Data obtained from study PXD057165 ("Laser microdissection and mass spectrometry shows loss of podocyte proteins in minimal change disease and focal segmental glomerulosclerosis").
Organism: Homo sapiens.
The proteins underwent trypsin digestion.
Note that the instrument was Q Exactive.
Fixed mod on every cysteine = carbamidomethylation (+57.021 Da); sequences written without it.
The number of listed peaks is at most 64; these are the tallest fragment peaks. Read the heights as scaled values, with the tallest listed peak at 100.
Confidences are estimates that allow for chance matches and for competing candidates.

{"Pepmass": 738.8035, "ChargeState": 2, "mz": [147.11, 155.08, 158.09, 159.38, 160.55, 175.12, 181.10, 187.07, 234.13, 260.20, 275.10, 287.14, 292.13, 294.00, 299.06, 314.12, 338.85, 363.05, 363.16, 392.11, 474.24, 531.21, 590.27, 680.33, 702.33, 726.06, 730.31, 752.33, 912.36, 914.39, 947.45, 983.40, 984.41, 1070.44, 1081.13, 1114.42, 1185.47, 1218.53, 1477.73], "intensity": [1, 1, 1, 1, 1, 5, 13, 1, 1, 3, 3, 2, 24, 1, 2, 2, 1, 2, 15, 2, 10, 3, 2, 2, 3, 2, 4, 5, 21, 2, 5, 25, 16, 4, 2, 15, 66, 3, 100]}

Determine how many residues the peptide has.
Residues: 12.

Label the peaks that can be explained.
y1 = 175.12; y4 = 474.24; y6 = 752.33; y7 = 912.36; y8 = 983.40; y10 = 1185.47; b2 = 292.13; b3 = 363.16; y1-NH3 = 158.09; b2-NH3 = 275.10

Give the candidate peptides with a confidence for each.
YQAMACYDQNGR
Confidence: 99%

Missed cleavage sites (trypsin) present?
No, none.

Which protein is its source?
Thrombospondin type-1 domain-containing protein 7A (THSD7A, Q9UPZ6), residues 1000 to 1011.